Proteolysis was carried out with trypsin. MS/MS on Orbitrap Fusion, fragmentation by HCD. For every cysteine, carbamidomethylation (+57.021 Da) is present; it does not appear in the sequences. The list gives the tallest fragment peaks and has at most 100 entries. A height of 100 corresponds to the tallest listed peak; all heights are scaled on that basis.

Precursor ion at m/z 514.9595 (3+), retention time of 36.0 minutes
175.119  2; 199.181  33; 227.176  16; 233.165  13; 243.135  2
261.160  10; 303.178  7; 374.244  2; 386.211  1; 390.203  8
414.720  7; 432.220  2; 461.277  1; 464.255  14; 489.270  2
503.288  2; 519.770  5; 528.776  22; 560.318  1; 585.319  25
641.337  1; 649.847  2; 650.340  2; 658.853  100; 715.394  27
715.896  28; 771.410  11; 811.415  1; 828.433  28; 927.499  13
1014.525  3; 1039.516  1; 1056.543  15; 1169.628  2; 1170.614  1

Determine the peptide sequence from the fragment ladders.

Precursor at m/z 514.9595 and 3+, hence neutral mass 1541.857 Da.

We read the y series from the C-terminus, starting from water plus a proton (19.018):
y1 175.119: +156.101 = R
y2 303.178: +128.059 = Q
y3 432.220: +129.042 = E
y4 560.318: +128.098 = K
y6 771.410: +211.092 = a mass that would fit N + P
y7 828.433: +57.023 = G
y8 927.499: +99.066 = V
y9 1056.543: +129.044 = E
y10 1169.628: +113.085 = L/I
Last y -> MH+ (whole peptide): 373.24 = residues left unassigned

Take a proton (1.007) as the start and read the b series from the N-terminus:
b2 227.176: +226.169 = tentatively L/I + L/I
b3 374.244: +147.068 = F

Result: {226.169}FLEVG{211.092}KEQR, incomplete where a mass is shown. Each L may be isoleucine.

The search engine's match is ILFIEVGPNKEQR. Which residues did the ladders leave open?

226.169 Da is IL, whose residues add up to 226.168.
211.092 Da is PN, whose residues add up to 211.096.
Its calculated mass is 1541.857 Da, and the precursor gives 1541.857.

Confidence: secure
Annotation: y11 2+ at 658.85, a2 at 199.18, y12 2+ 13C at 715.90, y7 at 828.43, y12 2+ at 715.39, y10 2+ at 585.32, y9 2+ at 528.78, b2 at 227.18, y9 at 1056.54, y8 2+ at 464.26, internal-LF-CO at 233.17, y8 at 927.50, y6 at 771.41, internal-LF at 261.16, internal-FIE at 390.20, y7 2+ at 414.72, y2 at 303.18, y9-H2O 2+ at 519.77, b3 at 374.24, internal-IE at 243.14, internal-FIEV at 489.27, y11-NH3 2+ at 650.34, y3 at 432.22, internal-LFIE at 503.29, y10 at 1169.63, y11-H2O 2+ at 649.85, y1 at 175.12, y6 2+ at 386.21, y4 at 560.32, y9-NH3 at 1039.52